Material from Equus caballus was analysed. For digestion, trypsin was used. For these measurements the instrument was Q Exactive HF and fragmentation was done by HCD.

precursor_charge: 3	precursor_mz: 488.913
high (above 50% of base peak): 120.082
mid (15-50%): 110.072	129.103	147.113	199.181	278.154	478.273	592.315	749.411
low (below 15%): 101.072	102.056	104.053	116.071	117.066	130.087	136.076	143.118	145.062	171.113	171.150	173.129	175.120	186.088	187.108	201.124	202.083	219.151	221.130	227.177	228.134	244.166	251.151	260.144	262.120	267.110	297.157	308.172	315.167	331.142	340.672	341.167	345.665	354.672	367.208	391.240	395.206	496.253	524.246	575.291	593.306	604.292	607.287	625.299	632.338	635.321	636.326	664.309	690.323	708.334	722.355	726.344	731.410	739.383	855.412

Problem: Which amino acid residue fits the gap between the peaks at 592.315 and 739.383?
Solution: The gap amounts to 147.068; the matching residue is phenylalanine (F) at residue mass 147.068.

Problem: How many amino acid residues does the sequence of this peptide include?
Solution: 13 amino acid residues.

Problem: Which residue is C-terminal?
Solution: K, that is, lysine.

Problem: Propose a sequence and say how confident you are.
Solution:
1. SGIHETTFNSIMK [99%]

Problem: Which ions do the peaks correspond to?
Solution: {"102.056": "imm. E", "104.053": "imm. M", "110.072": "imm. H", "117.066": "a2", "120.082": "imm. F", "129.103": "y1-H2O", "130.087": "y1-NH3", "143.118": "internal-GI-CO", "145.062": "b2", "147.113": "y1", "171.113": "internal-GI", "173.129": "internal-SI-CO", "201.124": "internal-SI", "202.083": "internal-NS", "251.151": "internal-IH", "260.144": "y2-H2O", "262.120": "internal-FN", "267.110": "internal-HE", "278.154": "y2", "297.157": "internal-NSI-H2O", "308.172": "internal-GIH", "315.167": "internal-NSI", "354.672": "b7-H2O^2+", "367.208": "a4", "391.240": "y3", "395.206": "b4", "478.273": "y4", "496.253": "a5", "524.246": "b5", "575.291": "y5-NH3", "592.315": "y5", "604.292": "y10^2+", "607.287": "b6-H2O", "625.299": "b6", "708.334": "b7-H2O", "722.355": "y6-NH3", "726.344": "b7", "739.383": "y6", "855.412": "b8-H2O"}

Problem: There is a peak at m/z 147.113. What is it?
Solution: Ion y1 is the peak at m/z 147.113: the last residue (K), charge 1+.